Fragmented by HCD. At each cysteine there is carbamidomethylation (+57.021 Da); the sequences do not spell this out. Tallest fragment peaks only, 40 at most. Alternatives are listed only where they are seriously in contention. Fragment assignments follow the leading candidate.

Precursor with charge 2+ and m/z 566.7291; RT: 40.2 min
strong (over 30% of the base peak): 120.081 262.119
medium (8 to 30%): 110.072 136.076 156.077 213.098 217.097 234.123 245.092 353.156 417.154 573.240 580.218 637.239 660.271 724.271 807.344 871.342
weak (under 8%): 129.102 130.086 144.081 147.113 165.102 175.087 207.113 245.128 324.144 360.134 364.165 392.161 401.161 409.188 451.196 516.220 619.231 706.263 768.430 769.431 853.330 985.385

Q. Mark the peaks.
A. 120.081 [imm. F], 262.119 [b2], 724.271 [y7], 637.239 [y6], 245.092 [b2-NH3], 871.342 [y8], 213.098 [y2], 156.077 [y1], 417.154 [y4], 660.271 [y7-CH4SO], 807.344 [y8-CH4SO], 573.240 [y6-CH4SO], 234.123 [a2], 136.076 [imm. Y], 110.072 [imm. H], 353.156 [y4-CH4SO], 580.218 [y5], 516.220 [y5-CH4SO], 409.188 [b3], 392.161 [b3-NH3], 853.330 [y8-H2O], 706.263 [y7-H2O], 985.385 [y9], 360.134 [y3]

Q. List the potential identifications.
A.
  FNFSGYGM[Oxidation]GH, probability 99%

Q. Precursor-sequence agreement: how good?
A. The computed m/z is 566.7295; the error is therefore -0.6 ppm.

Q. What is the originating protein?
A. Glycine receptor subunit alpha-2 (GLRA2, P23416), residues 370 to 379.

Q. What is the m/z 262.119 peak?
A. m/z 262.119: b2, the first 2 residues (FN), charge 1+.

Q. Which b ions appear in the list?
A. b2 and b3.